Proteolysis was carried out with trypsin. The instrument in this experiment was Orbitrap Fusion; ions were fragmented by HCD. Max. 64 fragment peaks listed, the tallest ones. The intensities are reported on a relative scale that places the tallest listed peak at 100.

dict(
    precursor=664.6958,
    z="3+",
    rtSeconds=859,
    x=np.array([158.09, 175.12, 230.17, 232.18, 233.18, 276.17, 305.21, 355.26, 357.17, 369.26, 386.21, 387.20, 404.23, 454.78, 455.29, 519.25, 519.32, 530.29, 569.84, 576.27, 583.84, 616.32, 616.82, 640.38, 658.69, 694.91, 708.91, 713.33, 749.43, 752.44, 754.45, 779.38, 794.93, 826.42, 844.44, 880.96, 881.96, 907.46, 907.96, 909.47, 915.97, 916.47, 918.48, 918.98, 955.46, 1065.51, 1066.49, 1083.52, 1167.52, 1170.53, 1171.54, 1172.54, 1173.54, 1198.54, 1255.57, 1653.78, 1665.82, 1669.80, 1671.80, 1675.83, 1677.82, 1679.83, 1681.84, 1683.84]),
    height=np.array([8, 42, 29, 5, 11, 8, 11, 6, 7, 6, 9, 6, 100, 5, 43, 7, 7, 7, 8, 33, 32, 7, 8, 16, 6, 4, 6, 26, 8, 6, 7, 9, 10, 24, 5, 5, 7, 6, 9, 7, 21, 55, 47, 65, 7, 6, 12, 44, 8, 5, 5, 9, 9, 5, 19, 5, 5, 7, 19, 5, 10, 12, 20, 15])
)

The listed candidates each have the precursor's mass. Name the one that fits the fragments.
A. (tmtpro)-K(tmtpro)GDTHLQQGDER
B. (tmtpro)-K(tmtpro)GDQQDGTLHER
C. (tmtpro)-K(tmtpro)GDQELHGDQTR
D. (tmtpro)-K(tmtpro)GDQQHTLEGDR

Answer: C ((tmtpro)-K(tmtpro)GDQELHGDQTR). b and y ion matches: 8 for A, 9 for B, 19 for C and 9 for D.

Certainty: 99%
Fragment ions: 175.12 [y1], 276.17 [y2], 404.23 [y3], 519.25 [y4], 576.27 [y5], 713.33 [y6], 357.17 [y6^2+], 826.42 [y7], 955.46 [y8], 1083.52 [y9], 1198.54 [y10], 1255.57 [y11], 369.26 [b1^2+], 455.29 [b3^2+], 519.32 [b4^2+], 583.84 [b5^2+], 640.38 [b6^2+], 708.91 [b7^2+], 794.93 [b9^2+], 158.09 [y1-17], 386.21 [y3-18], 387.20 [y3-17], 1065.51 [y9-18], 1066.49 [y9-17], 658.69 [parent-18^3+], 305.21 [cleaved tag]